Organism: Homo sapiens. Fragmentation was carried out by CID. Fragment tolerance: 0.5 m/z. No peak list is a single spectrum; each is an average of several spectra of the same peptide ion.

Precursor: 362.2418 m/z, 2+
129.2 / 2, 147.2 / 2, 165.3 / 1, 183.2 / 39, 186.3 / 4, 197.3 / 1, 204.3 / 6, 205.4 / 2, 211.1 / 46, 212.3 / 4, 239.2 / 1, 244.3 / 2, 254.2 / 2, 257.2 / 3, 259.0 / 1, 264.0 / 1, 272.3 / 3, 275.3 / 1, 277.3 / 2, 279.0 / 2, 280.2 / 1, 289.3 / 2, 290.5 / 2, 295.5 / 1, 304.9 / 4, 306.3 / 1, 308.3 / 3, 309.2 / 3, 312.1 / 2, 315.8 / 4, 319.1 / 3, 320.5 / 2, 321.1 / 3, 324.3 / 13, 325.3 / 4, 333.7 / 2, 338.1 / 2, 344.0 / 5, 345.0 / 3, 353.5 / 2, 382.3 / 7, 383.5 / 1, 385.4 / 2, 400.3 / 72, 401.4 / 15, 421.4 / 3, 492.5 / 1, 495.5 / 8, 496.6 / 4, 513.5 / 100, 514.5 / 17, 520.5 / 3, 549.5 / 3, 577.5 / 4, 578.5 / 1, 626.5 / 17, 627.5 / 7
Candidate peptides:
#1 PLIPVGK (0.99)
Elemental formula: C35H62N8O8 | Intensity explained: 79% | Order not shown by the fragments: none
Assignments: 129.2 y1-H2O, 147.2 y1, 183.2 a2, 186.3 y2-H2O, 204.3 y2, 211.1 b2, 324.3 b3, 400.3 y4, 401.4 y4 M+1, 421.4 b4, 495.5 y5-H2O, 513.5 y5, 514.5 y5 M+1, 520.5 b5, 577.5 b6, 578.5 b6 M+1, 626.5 y6, 627.5 y6 M+1